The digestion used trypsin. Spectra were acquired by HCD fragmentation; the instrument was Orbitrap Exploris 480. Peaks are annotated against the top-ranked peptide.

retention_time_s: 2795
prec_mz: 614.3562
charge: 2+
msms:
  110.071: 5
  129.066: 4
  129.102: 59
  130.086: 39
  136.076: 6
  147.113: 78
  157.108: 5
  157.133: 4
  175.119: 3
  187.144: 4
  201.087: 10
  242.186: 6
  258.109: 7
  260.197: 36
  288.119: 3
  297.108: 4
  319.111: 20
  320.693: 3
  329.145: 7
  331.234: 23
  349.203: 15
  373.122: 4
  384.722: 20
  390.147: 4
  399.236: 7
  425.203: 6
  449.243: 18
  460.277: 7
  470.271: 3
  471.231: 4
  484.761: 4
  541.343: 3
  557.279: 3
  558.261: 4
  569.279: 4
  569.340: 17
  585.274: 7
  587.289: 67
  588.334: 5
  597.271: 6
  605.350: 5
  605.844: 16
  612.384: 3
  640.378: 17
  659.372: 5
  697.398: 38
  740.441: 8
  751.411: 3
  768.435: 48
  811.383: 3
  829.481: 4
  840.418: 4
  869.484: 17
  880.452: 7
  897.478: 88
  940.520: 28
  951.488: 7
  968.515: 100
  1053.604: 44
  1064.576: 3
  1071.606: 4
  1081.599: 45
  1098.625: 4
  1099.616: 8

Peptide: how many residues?
12 residues.

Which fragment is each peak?
- 147.11: y1 +K
- 260.20: y2 +L
- 331.23: y3 +A
- 460.28: y4 +E
- 588.33: y6 +GA
- 659.37: y7 +A
- 829.48: y9 +AV
- 1071.61: y11 +IE
- 399.24: b3 +RIE
- 470.27: b4 +A
- 569.34: b5 +V
- 640.38: b6 +A
- 320.69: b6^2
- 697.40: b7 +G
- 349.20: b7^2
- 768.44: b8 +A
- 384.72: b8^2
- 897.48: b9 +E
- 449.24: b9^2
- 968.52: b10 +A
- 484.76: b10^2
- 1081.60: b11 +L
- 129.10: y1-18
- 130.09: y1-17
- 242.19: y2-18
- 751.41: b8-17
- 880.45: b9-17
- 951.49: b10-17
- 1064.58: b11-17
- 541.34: a5
- 612.38: a6
- 740.44: a8
- 869.48: a9
- 940.52: a10
- 1053.60: a11
- 605.35: parent-18^2
- 605.84: parent-17^2
- 129.07: AG internal
- 201.09: EA internal
- 258.11: GAE internal
- 329.15: AGAE internal

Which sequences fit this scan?
1. RIEAVAGAEALK, high, 99%

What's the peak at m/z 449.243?
m/z 449.243, ion b9^2, the first 9 residues (RIEAVAGAE), charge 2+.

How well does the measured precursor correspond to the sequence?
Since the calculated m/z is 614.3564, the error works out to -0.4 ppm.

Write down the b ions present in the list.
b3, b4, b5, b6, b7, b8, b9, b10 and b11.